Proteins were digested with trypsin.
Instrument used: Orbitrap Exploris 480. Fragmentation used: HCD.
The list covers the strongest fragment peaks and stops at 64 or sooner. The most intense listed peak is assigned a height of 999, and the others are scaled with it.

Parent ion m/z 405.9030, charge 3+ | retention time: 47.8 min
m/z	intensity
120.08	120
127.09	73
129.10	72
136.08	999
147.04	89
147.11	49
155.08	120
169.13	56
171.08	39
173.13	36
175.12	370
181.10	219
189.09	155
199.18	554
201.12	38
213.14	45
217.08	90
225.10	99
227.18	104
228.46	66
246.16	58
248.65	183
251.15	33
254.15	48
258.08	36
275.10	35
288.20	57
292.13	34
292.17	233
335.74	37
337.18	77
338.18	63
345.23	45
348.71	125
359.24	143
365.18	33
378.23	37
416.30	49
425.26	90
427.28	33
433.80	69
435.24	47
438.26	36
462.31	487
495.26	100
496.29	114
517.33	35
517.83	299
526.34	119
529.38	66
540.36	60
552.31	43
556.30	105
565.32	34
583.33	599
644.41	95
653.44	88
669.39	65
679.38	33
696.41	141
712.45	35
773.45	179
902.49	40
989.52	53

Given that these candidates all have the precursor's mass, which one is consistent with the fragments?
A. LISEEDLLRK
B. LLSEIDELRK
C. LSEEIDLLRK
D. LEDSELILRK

LISEEDLLRK, option A. For the b and y ions, the match counts are 9 for A, 7 for B, 5 for C and 3 for D.

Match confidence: 0.99
What each peak is: [(129.10, "y1-18"), (147.11, "y1"), (199.18, "a2"), (227.18, "b2"), (378.23, "y6-18^2"), (416.30, "y3"), (495.26, "y8^2"), (529.38, "y4"), (644.41, "y5"), (773.45, "y6"), (902.49, "y7"), (989.52, "y8")]